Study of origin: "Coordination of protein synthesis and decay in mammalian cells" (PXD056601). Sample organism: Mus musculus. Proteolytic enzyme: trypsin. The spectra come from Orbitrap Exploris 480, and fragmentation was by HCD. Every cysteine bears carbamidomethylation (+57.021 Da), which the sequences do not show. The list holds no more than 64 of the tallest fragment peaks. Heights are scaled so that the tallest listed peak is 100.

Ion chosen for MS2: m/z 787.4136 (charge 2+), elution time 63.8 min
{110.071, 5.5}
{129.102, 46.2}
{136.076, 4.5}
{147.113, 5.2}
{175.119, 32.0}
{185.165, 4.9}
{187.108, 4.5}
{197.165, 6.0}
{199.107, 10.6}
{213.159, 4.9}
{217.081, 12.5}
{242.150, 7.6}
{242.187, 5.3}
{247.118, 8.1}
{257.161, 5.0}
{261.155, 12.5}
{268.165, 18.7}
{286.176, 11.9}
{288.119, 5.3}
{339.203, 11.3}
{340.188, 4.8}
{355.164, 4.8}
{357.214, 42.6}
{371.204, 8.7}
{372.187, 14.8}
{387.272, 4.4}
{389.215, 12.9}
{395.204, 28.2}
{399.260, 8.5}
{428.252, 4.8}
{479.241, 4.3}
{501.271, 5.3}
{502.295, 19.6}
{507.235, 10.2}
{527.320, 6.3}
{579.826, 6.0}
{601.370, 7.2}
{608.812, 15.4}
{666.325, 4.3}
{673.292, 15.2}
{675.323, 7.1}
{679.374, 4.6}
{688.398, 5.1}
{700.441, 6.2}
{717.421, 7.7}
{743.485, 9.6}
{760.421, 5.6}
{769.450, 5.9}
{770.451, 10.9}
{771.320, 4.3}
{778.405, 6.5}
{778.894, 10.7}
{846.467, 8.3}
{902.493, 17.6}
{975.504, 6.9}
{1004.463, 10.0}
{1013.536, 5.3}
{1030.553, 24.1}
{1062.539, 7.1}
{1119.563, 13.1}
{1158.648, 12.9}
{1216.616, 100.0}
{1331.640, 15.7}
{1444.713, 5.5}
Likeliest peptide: SEAQKQSDELALVR
Estimated confidence: 0.99
Modifications: none | Calculated mass: 1572.8107 Da | Precursor error: +1.2 ppm | Share of listed intensity explained: 19% | Backbone bonds with an ion: 8 of 13 | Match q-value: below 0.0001 | From protein: Ribosome-binding protein 1 (Rrbp1, Q99PL5) | Position in protein: 1441-1454 | Stretches of unproven order: S1-E2, S7-D8, E9-A11, L12-V13
Identified fragments: y1 = 175.119, b2 = 217.081, y2-NH3 = 257.161, b3 = 288.119, y3 = 387.272, y10^2 = 579.826, y12^2 = 679.374, y6 = 700.441, precursor-H2O^2 = 778.405, precursor-NH3^2 = 778.894, y8 = 902.493, y9 = 1030.553, y10 = 1158.648